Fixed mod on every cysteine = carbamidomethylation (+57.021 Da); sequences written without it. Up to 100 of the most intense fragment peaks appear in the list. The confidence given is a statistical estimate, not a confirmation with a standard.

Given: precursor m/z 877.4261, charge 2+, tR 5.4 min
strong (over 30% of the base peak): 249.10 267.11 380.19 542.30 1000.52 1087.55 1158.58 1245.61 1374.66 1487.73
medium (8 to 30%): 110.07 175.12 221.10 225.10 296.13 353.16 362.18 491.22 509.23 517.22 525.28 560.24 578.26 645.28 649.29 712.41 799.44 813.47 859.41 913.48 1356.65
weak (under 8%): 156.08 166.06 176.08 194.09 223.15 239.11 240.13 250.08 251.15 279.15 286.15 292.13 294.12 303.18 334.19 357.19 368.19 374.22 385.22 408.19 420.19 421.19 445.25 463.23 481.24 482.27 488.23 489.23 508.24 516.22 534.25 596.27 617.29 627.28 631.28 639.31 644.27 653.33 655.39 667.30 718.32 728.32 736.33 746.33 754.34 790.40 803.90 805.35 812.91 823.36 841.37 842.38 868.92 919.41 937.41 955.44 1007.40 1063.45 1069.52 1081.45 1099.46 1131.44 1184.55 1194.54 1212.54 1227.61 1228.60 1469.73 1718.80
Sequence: EHLESASSNSGIPAAQR
Conf.: 99%
Chemical formula: C71H116N24O28
Explained intensity: 79%
Bond coverage: 16 of 16
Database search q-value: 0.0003
Peak annotations: imm. H (110.07), y1 (175.12), HL-CO internal (223.15), a2 (239.11), PAA internal (240.13), b2-H2O (249.10), HL internal (251.15), b2 (267.11), y2-NH3 (286.15), y2 (303.18), y3-NH3 (357.19), b3-H2O (362.18), PAAQ internal (368.19), y3 (374.22), b3 (380.19), b8 2+ (421.19), y4 (445.25), a4 (481.24), b4-H2O (491.22), b4 (509.23), y5-NH3 (525.28), y5 (542.30), b5-H2O (578.26), b5 (596.27), a6 (639.31), b6-H2O (649.29), y6 (655.39), b6 (667.30), y7 (712.41), b7-H2O (736.33), b7 (754.34), y8 (799.44), y16-H2O 2+ (803.90), y16 2+ (812.91), b8-H2O (823.36), b8 (841.37), precursor-NH3 2+ (868.92), y9 (913.48), y10 (1000.52), b11-H2O (1081.45), y11 (1087.55), b11 (1099.46), y12 (1158.58), a12 (1184.55), b12-H2O (1194.54), b12 (1212.54), y13-H2O (1227.61), y13-NH3 (1228.60), y13 (1245.61), y14-H2O (1356.65), y14 (1374.66), y15-H2O (1469.73), y15 (1487.73)

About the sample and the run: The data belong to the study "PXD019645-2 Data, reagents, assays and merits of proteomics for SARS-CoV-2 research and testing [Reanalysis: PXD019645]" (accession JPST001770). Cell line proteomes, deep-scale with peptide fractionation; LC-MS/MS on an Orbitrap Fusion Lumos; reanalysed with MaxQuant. enzyme=trypsin. Acquisition instrument: Orbitrap Fusion Lumos.